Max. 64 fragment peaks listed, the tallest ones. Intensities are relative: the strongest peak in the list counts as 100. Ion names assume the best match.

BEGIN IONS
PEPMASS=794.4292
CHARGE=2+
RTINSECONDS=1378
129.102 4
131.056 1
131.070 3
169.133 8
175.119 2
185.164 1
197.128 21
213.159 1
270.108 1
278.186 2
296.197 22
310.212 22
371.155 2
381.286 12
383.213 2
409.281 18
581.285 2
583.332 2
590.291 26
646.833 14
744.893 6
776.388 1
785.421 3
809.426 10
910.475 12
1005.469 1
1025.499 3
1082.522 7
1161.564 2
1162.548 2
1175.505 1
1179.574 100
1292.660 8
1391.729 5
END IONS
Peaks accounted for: 175.119 y1 +R; 383.213 y3 +HA; 583.332 y5 +SL; 809.426 y7 +PE; 910.475 y8 +T; 1025.499 y9 +D; 1082.522 y10 +G; 1179.574 y11 +P; 590.291 y11++; 1292.660 y12 +L; 646.833 y12++; 1391.729 y13 +V; 744.893 y14++ +P; 197.128 b2 +VP; 296.197 b3 +V; 409.281 b4 +L; 1161.564 y11-H2O; 1162.548 y11-NH3; 581.285 y11-H2O++; 278.186 b3-H2O; 169.133 a2; 381.286 a4; 785.421 parent-H2O++; 185.164 internal VL-CO; 213.159 internal VL; 270.108 internal PGD; 310.212 internal PVL; 371.155 internal PGDT
Peptide: VPVLPGDTPESLHAR, high
PTMs: none
Elemental formula: C70H114N20O22
Monoisotopic mass: 1586.8417 Da
Precursor error: +1.4 ppm
Share of listed intensity explained: 96%
Measured neutral mass: 1586.844 Da
Residues the ladder does not order: P9-E10, S11-L12, H13-A14

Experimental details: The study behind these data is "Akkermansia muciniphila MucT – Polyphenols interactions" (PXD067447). The material is from Akkermansia muciniphila ATCC BAA-835. Sample conditions: strain: MucT (ATCC BAA-835); material: cells; medium: basal medium; treatment: vehicle control; time: 21 h. Peptides were produced with trypsin as the protease. The peptide ions were fragmented by HCD; the mass spectrometer was Orbitrap Exploris 480.